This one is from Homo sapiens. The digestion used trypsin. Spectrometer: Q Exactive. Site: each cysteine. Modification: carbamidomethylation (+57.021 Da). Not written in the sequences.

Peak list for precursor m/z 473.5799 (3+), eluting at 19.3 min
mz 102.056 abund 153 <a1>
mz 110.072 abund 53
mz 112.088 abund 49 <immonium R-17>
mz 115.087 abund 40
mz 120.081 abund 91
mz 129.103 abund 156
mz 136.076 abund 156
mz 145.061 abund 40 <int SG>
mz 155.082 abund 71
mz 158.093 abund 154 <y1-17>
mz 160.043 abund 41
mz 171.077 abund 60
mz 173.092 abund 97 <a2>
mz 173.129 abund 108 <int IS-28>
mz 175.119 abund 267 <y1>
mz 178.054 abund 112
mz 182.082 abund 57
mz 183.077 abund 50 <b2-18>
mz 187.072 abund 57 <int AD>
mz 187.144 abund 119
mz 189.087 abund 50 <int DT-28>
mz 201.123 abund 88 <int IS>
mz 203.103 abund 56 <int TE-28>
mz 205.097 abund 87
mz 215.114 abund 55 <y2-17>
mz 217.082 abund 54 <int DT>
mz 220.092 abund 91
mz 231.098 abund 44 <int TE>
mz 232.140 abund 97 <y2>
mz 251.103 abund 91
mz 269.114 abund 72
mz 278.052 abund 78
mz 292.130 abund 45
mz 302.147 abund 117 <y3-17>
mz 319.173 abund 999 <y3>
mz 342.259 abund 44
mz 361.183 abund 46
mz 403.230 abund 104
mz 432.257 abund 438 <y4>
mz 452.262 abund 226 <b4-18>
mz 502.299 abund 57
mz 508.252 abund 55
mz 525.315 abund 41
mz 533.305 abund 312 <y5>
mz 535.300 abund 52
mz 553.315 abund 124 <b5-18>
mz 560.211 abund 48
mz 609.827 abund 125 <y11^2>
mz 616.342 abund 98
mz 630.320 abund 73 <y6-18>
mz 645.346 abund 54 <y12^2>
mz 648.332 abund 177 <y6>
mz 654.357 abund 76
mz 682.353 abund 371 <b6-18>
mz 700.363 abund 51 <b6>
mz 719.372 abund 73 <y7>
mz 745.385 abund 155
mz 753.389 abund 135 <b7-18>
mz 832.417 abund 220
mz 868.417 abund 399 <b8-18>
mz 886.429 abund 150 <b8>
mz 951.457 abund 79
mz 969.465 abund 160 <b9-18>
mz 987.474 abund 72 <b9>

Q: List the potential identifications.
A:
#1 EALRTEADTISGR, confident, 99%